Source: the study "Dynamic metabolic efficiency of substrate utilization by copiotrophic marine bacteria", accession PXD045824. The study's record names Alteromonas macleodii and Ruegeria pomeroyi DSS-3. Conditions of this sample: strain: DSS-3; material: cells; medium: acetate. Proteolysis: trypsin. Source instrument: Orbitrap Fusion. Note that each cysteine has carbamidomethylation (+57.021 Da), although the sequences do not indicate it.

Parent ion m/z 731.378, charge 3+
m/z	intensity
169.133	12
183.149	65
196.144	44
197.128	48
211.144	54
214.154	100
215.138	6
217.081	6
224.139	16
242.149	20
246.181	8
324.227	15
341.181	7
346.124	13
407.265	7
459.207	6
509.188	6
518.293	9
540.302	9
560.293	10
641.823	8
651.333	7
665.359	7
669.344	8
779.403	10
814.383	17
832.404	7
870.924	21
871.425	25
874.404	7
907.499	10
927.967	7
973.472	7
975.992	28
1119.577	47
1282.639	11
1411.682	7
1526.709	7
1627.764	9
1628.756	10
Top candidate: QIPIITDEYPDKNFGSGAVK
Match confidence: secure
Modified residues: none | Molecular formula: C99H154N24O32 | Monoisotopic mass: 2191.1161 Da | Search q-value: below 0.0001 | Protein match: Valine--tRNA ligase (valS, Q5LP30) | Protein positions: 291-310 | Protein's organism: Ruegeria pomeroyi | Observed mass: 2191.112 Da | Residues whose order the peaks leave open: Q1-I2, P3-I4, P10-D11, G15-A18, V19-K20
Identified fragments:
169.133	12	?
183.149	65	internal IP-CO
196.144	44	?
197.128	48	internal IT-H2O
211.144	54	internal IP
214.154	100	a2
215.138	6	internal IT
217.081	6	internal TD
224.139	16	b2-H2O
242.149	20	b2
246.181	8	y2
324.227	15	internal IPI
341.181	7	internal PDK
346.124	13	internal TDE
407.265	7	?
459.207	6	internal ITDE
509.188	6	internal TDEY
518.293	9	y6
540.302	9	internal PIITD
560.293	10	y11²⁺
641.823	8	y12²⁺
651.333	7	?
665.359	7	y7
669.344	8	internal PIITDE
779.403	10	y8
814.383	17	y15²⁺
832.404	7	?
870.924	21	y16²⁺
871.425	25	y16²⁺ 13C
874.404	7	?
907.499	10	y9
927.967	7	?
973.472	7	?
975.992	28	y18²⁺
1119.577	47	y11
1282.639	11	y12
1411.682	7	y13
1526.709	7	y14
1627.764	9	y15
1628.756	10	y15 13C